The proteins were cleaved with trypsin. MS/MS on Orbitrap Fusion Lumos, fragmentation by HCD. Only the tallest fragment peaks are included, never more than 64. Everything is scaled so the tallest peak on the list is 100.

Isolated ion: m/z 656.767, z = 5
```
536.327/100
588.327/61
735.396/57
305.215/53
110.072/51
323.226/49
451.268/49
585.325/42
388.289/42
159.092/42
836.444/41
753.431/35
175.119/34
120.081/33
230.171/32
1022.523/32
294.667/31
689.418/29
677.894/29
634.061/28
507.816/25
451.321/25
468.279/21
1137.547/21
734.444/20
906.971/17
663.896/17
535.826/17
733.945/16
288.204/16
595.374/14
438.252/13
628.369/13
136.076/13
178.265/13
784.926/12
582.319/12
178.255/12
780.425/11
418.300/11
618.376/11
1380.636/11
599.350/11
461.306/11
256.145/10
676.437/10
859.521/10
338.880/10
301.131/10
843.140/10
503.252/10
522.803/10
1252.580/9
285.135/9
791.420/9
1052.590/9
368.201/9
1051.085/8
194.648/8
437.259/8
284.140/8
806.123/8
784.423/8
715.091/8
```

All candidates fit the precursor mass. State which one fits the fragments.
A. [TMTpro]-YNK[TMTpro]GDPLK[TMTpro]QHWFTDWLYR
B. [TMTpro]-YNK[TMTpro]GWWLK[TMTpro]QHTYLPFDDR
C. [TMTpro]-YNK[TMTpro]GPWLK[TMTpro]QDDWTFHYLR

Which one? C, [TMTpro]-YNK[TMTpro]GPWLK[TMTpro]QDDWTFHYLR. b and y ions with a match: 6 for A, 5 for B and 21 for C.

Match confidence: 0.99
What each peak is: 536.327 is b(4)++ | 588.327 is y(4) | 735.396 is y(5) | 305.215 is intact tag | 110.072 is immonium H | 451.268 is y(3) | 159.092 is immonium W | 836.444 is y(6) | 753.431 is b(11)+++ | 175.119 is y(1) | 120.081 is immonium F | 1022.523 is y(7) | 294.667 is y(4)++ | 677.894 is b(6)++ | 634.061 is b(8)+++ | 507.816 is b(3)++ | 468.279 is b(1) | 1137.547 is y(8) | 906.971 is y(11)++ | 288.204 is y(2) | 136.076 is immonium Y | 582.319 is b(2) | 1380.636 is y(10) | 256.145 is internal-PW-CO | 301.131 is internal-HY | 503.252 is y(7)-NH3++ | 1252.580 is y(9) | 285.135 is internal-FH | 791.420 is internal-K[TMTpro]QDD | 368.201 is y(5)++ | 284.140 is internal-PW | 715.091 is b(10)+++